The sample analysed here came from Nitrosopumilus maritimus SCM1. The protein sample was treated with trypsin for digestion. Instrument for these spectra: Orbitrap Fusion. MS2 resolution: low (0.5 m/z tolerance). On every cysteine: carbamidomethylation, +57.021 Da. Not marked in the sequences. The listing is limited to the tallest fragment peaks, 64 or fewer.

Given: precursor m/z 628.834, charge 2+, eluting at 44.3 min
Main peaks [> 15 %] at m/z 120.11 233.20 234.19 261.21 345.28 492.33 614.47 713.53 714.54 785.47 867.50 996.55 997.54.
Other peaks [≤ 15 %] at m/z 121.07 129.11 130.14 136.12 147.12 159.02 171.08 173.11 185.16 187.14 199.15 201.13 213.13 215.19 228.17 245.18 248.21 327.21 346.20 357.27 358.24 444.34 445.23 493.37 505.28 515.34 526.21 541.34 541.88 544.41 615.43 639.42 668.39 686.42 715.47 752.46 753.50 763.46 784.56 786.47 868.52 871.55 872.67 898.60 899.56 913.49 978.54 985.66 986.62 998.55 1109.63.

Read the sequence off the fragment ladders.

The precursor at m/z 628.834, charge 2+, has a neutral mass of 1255.653 Da.

The y series is read from the C-terminus and starts from water plus a proton (19.018):
y1 147.12: +128.10 = K/Q
y2 248.21: +101.09 = T
y3 345.28: +97.07 = P
y4 492.33: +147.05 = F
y5 639.42: +147.09 = F
y6 752.46: +113.04 = L/I
y7 867.50: +115.04 = D
y8 996.55: +129.05 = E
y9 1109.63: +113.08 = L/I
Subtracting the last y ion from MH+: 147.03 = F

b series, N-terminal end first, starting from the mass of a proton (1.007):
b2 261.21: +260.20 = tentatively E + M, or F + L/I, or L/I + M(+15.99), or P + Y, order unknown
b4 505.28: +244.07 = tentatively D + E, or F + P, or L/I + M, or M(+15.99) + P, order unknown

We match the spectrum to FIEDLFFPTK, calculated mass 1255.649 Da. Note that the steps do not separate L from I or K from Q.

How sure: 0.99
Ion assignments:
m/z 129.11: y(1)-H2O
m/z 147.12: y(1)
m/z 233.20: a(2)
m/z 248.21: y(2)
m/z 261.21: b(2)
m/z 327.21: y(3)-H2O
m/z 345.28: y(3)
m/z 492.33: y(4)
m/z 493.37: y(4)+i
m/z 505.28: b(4)
m/z 639.42: y(5)
m/z 752.46: y(6)
m/z 753.50: y(6)+i
m/z 867.50: y(7)
m/z 978.54: y(8)-H2O
m/z 996.55: y(8)
m/z 997.54: y(8)+i
m/z 1109.63: y(9)